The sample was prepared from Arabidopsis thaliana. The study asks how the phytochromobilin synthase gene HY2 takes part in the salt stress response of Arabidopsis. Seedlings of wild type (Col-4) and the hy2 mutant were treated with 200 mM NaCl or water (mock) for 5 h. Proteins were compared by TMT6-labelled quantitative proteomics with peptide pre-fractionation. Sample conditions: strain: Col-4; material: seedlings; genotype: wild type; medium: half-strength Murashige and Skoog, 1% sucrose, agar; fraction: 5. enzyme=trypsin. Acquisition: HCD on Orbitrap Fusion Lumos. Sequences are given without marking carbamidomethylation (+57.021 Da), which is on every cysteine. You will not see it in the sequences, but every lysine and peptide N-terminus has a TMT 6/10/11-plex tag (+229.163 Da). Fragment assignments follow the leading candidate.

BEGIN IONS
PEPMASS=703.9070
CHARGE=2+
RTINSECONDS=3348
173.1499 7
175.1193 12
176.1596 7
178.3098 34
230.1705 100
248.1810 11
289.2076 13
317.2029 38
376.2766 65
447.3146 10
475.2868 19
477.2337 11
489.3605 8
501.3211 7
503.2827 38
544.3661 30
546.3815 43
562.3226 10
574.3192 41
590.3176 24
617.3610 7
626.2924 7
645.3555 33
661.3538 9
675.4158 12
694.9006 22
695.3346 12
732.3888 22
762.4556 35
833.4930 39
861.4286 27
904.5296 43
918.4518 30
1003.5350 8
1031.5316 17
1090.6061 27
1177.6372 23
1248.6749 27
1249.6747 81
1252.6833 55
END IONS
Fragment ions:
- 376.28: y1
- 489.36: y2
- 546.38: y3
- 762.46: y5
- 833.49: y6
- 904.53: y7
- 1090.61: y8
- 317.20: b1
- 503.28: b2
- 574.32: b3
- 645.36: b4
- 732.39: b5
- 861.43: b6
- 918.45: b7
- 1031.53: b8
- 289.21: a1
- 475.29: a2
- 617.36: a4
- 1003.54: a8
- 694.90: precursor-H2O^2
- 230.17: cleaved tag
Sequence: SWAASEGIK
Conf.: near certain
Not ruled out: n/a
Modifications: only the fixed ones; Elemental formula: C58[13C]8H105N13[15N]2O18; Mass error: +1.7 ppm; Intensity explained: 63%; Observed mass: 1405.799 Da